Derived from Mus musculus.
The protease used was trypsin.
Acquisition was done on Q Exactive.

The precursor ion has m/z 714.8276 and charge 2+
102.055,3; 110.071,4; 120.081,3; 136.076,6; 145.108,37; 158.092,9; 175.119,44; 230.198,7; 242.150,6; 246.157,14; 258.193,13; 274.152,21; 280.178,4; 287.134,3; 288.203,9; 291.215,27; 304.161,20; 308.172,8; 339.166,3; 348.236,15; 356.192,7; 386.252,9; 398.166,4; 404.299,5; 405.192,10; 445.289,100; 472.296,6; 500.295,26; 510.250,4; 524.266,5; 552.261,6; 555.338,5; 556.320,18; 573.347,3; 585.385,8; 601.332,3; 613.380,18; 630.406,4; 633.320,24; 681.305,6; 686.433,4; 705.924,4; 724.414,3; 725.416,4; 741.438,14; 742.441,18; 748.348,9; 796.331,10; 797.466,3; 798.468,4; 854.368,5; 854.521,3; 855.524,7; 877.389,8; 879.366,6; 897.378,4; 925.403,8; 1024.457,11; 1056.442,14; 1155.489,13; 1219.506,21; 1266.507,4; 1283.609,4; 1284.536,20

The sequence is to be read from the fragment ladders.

For precursor m/z 714.8276 and charge 2+: neutral mass 1427.641 Da.

The y series is read from the C-terminus and starts from water plus a proton (19.018):
y1 175.119: +156.101 = R
y2 304.161: +129.042 = E
y 633.320: +329.159 = an open gap
y 748.348: +115.028 = D
y 877.389: +129.041 = E
y 1024.457: +147.068 = F
y 1155.489: +131.032 = M
End of the y ladder to MH+: 273.16 = E with the terminal +144.10

The b series is read from the N-terminus and starts from a proton (1.007):
b1 274.152: +273.145 = E with the terminal +144.10
b2 405.192: +131.040 = M
b3 552.261: +147.069 = F
b4 681.305: +129.044 = E
b5 796.331: +115.026 = D
b6 897.378: +101.047 = T

Across the two ladders, b 897.378 to the complement of y 304.161: 228.12 = possibly D + L/I, or E + V (order not shown)

Combined: (itraq4)-EMFEDT<gap 228.12>ER. These steps give only the mass of each gap.

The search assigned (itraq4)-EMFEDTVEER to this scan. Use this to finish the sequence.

Gap 228.12 -> VE (228.111)
The whole peptide comes to 1427.636 Da, against 1427.641 measured.

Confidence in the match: high, 99%
Labelled peaks: 102.055 [Imm-E], 120.081 [Imm-F], 145.108 [tag ion], 158.092 [y1-NH3], 175.119 [y1], 246.157 [a1], 274.152 [b1], 287.134 [y2-NH3], 304.161 [y2], 405.192 [b2], 524.266 [a3], 552.261 [b3], 633.320 [y5], 681.305 [b4], 748.348 [y6], 796.331 [b5], 877.389 [y7], 879.366 [b6-H2O], 897.378 [b6], 1024.457 [y8], 1155.489 [y9]